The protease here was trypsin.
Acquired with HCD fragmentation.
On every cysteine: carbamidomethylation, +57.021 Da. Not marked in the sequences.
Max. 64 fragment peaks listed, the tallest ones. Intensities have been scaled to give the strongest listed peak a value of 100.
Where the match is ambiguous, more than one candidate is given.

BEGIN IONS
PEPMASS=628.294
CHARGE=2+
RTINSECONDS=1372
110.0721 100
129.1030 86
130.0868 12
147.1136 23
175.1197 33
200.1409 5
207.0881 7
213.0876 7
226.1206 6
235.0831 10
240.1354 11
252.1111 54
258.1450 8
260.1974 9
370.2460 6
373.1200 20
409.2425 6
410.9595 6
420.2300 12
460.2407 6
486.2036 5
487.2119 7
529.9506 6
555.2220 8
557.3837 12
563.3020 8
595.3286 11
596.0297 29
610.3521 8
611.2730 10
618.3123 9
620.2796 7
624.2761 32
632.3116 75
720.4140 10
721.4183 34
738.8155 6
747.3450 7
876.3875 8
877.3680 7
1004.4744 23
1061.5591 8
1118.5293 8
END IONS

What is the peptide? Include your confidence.
HNKEDPDCIK
Assignment confidence: very high

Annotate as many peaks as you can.
Imm-H: 110.0721
y1-H2O: 129.1030
y1-NH3: 130.0868
y1: 147.1136
int. DP: 213.0876
b2-NH3: 235.0831
int. KE-H2O: 240.1354
b2: 252.1111
int. KE: 258.1450
y2: 260.1974
int. PDC: 373.1200
y3: 420.2300
int. PDCI: 486.2036
b5: 624.2761
y5: 632.3116
y6: 747.3450
y7: 876.3875
y8: 1004.4744
y9: 1118.5293

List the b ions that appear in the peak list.
b2 and b5.